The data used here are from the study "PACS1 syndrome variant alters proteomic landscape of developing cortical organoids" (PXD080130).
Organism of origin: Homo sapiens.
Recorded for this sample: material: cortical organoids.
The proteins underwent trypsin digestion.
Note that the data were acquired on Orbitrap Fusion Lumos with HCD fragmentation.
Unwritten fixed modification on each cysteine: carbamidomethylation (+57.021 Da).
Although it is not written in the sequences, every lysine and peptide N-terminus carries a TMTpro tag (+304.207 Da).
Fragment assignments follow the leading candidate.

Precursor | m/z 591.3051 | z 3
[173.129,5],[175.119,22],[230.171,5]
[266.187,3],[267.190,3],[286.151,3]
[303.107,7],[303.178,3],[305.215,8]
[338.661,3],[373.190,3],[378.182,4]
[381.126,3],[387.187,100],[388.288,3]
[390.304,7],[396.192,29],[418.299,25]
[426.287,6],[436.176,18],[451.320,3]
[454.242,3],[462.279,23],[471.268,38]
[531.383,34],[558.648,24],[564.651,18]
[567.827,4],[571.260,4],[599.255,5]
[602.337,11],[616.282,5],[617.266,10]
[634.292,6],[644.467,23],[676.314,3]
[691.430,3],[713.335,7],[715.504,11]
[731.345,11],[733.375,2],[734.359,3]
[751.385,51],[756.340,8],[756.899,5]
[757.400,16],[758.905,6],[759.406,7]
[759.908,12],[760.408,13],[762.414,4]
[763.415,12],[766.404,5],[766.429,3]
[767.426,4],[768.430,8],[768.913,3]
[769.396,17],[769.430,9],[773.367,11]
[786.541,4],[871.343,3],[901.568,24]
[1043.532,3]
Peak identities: none made
Suggested sequence: unknown
Precursor neutral mass: 1770.893 Da